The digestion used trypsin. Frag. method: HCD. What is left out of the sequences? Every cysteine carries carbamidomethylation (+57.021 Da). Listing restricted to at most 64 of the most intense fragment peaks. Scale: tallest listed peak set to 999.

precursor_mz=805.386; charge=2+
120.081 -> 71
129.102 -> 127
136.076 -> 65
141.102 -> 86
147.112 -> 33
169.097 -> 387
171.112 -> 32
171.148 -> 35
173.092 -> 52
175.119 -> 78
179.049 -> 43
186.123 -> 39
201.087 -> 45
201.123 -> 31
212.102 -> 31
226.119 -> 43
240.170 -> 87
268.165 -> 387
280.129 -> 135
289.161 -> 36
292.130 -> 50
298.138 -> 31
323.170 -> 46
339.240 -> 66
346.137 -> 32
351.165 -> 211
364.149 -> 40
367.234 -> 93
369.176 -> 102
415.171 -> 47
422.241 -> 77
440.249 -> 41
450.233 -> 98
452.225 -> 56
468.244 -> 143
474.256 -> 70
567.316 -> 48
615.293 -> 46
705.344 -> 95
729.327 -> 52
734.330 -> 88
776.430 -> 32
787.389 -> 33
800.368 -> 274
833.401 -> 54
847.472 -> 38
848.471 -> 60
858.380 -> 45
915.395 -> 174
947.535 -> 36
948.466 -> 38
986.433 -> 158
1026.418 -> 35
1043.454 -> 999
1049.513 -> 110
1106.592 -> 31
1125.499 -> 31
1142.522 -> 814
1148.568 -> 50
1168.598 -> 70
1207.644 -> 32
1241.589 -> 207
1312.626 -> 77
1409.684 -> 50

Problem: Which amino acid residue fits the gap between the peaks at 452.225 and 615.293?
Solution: That is a gap of 163.068, so it matches tyrosine (Y) (residue mass 163.063).

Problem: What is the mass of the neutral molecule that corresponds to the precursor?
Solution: From (m/z − 1.00728) × 2 we get 1608.757 Da.

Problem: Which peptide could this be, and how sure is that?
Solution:
1. EAPAVVGADANYYNR (prob. 0.99)

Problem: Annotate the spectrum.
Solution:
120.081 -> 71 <?>
129.102 -> 127 <?>
136.076 -> 65 <immonium Y>
141.102 -> 86 <internal AP-CO>
147.112 -> 33 <?>
169.097 -> 387 <internal AP>
171.112 -> 32 <internal AV>
171.148 -> 35 <?>
173.092 -> 52 <a2+>
175.119 -> 78 <y1+>
179.049 -> 43 <?>
186.123 -> 39 <?>
201.087 -> 45 <b2+>
201.123 -> 31 <?>
212.102 -> 31 <?>
226.119 -> 43 <?>
240.170 -> 87 <?>
268.165 -> 387 <internal PAV>
280.129 -> 135 <b3-H2O+>
289.161 -> 36 <y2+>
292.130 -> 50 <?>
298.138 -> 31 <b3+>
323.170 -> 46 <?>
339.240 -> 66 <?>
346.137 -> 32 <?>
351.165 -> 211 <b4-H2O+>
364.149 -> 40 <?>
367.234 -> 93 <internal PAVV>
369.176 -> 102 <b4+>
415.171 -> 47 <?>
422.241 -> 77 <?>
440.249 -> 41 <a5+>
450.233 -> 98 <b5-H2O+>
452.225 -> 56 <y3+>
468.244 -> 143 <b5+>
474.256 -> 70 <?>
567.316 -> 48 <b6+>
615.293 -> 46 <y4+>
705.344 -> 95 <y13++>
729.327 -> 52 <y5+>
734.330 -> 88 <?>
776.430 -> 32 <?>
787.389 -> 33 <?>
800.368 -> 274 <y6+>
833.401 -> 54 <?>
847.472 -> 38 <?>
848.471 -> 60 <?>
858.380 -> 45 <?>
915.395 -> 174 <y7+>
947.535 -> 36 <?>
948.466 -> 38 <?>
986.433 -> 158 <y8+>
1026.418 -> 35 <y9-NH3+>
1043.454 -> 999 <y9+>
1049.513 -> 110 <?>
1106.592 -> 31 <?>
1125.499 -> 31 <y10-NH3+>
1142.522 -> 814 <y10+>
1148.568 -> 50 <?>
1168.598 -> 70 <?>
1207.644 -> 32 <?>
1241.589 -> 207 <y11+>
1312.626 -> 77 <y12+>
1409.684 -> 50 <y13+>

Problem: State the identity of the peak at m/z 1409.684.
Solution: The peak at m/z 1409.684 is assigned to y13+, which represents the last 13 residues (PAVVGADANYYNR), charge 1+.

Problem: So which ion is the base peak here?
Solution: m/z 1043.454: y9+, the last 9 residues (GADANYYNR), charge 1+.

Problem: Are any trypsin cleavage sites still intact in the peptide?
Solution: Missed sites: 0.